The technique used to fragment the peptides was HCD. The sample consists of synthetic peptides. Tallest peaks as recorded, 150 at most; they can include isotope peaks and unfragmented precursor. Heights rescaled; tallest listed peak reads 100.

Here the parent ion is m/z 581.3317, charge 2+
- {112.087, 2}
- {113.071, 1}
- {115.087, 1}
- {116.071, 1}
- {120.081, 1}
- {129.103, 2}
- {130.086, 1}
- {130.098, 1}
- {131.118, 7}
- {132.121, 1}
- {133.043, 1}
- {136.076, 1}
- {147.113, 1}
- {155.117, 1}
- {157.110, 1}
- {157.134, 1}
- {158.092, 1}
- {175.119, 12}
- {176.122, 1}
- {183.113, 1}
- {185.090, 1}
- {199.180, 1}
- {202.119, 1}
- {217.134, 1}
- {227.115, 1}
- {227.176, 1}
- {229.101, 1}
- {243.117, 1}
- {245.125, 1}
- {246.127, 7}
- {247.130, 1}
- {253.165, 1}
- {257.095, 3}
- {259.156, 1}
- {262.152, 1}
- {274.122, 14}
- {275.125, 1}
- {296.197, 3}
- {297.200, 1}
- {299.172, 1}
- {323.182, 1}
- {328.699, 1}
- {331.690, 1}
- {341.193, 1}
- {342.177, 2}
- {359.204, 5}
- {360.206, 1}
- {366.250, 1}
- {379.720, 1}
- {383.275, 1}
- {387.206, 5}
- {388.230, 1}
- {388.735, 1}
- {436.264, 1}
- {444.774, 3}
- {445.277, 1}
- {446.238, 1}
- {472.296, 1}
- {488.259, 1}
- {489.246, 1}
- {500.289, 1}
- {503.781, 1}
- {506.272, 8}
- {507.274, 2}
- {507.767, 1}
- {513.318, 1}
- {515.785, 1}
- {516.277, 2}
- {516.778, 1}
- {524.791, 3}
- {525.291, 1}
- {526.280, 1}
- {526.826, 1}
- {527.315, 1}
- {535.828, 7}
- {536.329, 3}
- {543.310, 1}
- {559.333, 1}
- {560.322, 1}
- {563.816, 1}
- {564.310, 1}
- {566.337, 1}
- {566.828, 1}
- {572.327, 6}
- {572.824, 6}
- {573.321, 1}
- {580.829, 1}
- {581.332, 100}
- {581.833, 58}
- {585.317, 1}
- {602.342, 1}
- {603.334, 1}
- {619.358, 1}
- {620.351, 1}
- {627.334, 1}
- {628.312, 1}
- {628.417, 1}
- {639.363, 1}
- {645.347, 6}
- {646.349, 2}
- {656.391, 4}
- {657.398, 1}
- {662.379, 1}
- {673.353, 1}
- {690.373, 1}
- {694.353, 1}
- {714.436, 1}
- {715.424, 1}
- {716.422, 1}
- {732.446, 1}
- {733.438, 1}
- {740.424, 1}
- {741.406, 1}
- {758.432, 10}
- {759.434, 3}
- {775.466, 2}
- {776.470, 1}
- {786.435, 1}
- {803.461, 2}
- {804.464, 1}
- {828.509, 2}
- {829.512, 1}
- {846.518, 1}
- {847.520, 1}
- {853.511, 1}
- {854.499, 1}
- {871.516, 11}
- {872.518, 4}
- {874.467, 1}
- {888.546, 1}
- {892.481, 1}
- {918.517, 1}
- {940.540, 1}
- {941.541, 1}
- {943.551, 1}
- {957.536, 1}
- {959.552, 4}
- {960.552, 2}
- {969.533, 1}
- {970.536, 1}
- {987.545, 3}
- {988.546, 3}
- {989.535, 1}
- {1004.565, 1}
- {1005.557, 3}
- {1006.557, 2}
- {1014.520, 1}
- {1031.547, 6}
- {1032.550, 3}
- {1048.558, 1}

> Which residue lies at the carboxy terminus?
It is arginine (R).

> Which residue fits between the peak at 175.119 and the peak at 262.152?
A gap of 87.033 fits serine (S), residue mass 87.032.

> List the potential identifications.
LC(cam)LLRFPSR 99%

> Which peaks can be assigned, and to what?
* 112.087 = R-NH3 immonium
* 120.081 = F immonium
* 133.043 = C(cam) immonium
* 157.110 = y1-H2O+
* 158.092 = y1-NH3+
* 175.119 = y1+
* 176.122 = y1+ isotope
* 185.090 = PS internal
* 199.180 = LL-CO internal
* 227.176 = LL internal
* 245.125 = y2-NH3+
* 246.127 = a2+
* 247.130 = a2+ isotope
* 262.152 = y2+
* 274.122 = b2+
* 275.125 = b2+ isotope
* 328.699 = b5++
* 331.690 = y5++
* 341.193 = y3-H2O+
* 342.177 = y3-NH3+
* 359.204 = y3+
* 360.206 = y3+ isotope
* 379.720 = y6-NH3++
* 383.275 = LLR internal
* 387.206 = b3+
* 388.230 = y6++
* 388.735 = y6++ isotope
* 436.264 = y7-NH3++
* 444.774 = y7++
* 445.277 = y7++ isotope
* 472.296 = a4+
* 488.259 = y4-H2O+
* 489.246 = y4-NH3+
* 500.289 = b4+
* 506.272 = y4+
* 507.274 = y4+ isotope
* 515.785 = y8-H2O++
* 516.277 = y8-NH3++
* 516.778 = y8-NH3++ isotope
* 524.791 = y8++
* 525.291 = y8++ isotope
* 543.310 = C(cam)LLR internal
* 572.327 = precursor-H2O++
* 572.824 = precursor-H2O++ isotope
* 573.321 = precursor-H2O++ 2nd isotope
* 581.332 = precursor++
* 581.833 = precursor++ isotope
* 639.363 = b5-NH3+
* 645.347 = y5-NH3+
* 646.349 = y5-NH3+ isotope
* 656.391 = b5+
* 657.398 = b5+ isotope
* 662.379 = y5+
* 758.432 = y6-NH3+
* 759.434 = y6-NH3+ isotope
* 775.466 = a6+
* 776.470 = a6+ isotope
* 786.435 = b6-NH3+
* 803.461 = b6+
* 804.464 = b6+ isotope
* 871.516 = y7-NH3+
* 872.518 = y7-NH3+ isotope
* 888.546 = y7+
* 959.552 = a8+
* 960.552 = a8+ isotope
* 969.533 = b8-H2O+
* 970.536 = b8-H2O+ isotope
* 987.545 = b8+
* 988.546 = b8+ isotope
* 1031.547 = y8-NH3+
* 1032.550 = y8-NH3+ isotope

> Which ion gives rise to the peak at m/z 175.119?
Peak at m/z 175.119, assigned y1+: the last residue (R), charge 1+.

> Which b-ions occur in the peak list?
b2, b3, b4, b5, b6 and b8.

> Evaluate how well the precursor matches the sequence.
Using the theoretical m/z of 581.3317, one obtains an error of 0.0 ppm.

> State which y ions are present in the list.
y1, y2, y3, y4, y5, y6, y7 and y8.